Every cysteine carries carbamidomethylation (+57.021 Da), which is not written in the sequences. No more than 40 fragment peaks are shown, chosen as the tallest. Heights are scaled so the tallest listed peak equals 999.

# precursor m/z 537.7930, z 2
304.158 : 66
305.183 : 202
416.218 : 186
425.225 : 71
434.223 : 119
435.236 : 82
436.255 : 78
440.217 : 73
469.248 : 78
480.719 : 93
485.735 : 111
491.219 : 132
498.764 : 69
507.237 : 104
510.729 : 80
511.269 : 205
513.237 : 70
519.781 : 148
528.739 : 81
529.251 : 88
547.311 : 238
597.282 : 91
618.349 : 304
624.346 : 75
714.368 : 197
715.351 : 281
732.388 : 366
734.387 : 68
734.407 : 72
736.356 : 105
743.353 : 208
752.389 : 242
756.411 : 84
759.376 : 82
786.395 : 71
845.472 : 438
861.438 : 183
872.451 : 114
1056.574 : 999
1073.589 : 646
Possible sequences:
1. QTINALETGK | 0.99
Modifications: none; Error: -0.2 ppm; Bonds covered: 6 of 9; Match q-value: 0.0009; Protein match: Cro/CI-family transcriptional regulator (CCNA_02315, A0A0H3C8R8); Precursor neutral mass: 1073.571 Da; Order not shown by the fragments: Q1-T2, T8-K10
Annotated peaks: 305.183 = y3; 434.223 = y4; 547.311 = y5; 618.349 = y6; 732.388 = y7; 845.472 = y8; 416.218 = y4-H2O; 714.368 = y7-H2O; 440.217 = b4-NH3; 624.346 = b6-NH3; 752.389 = b7-H2O

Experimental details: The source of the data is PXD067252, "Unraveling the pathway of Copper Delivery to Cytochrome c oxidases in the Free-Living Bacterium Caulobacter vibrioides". The sample was prepared from Caulobacter vibrioides NA1000. Experimental condition: strain: NA1000; material: whole cells. Digestion protease: trypsin. Instrument = timsTOF Pro.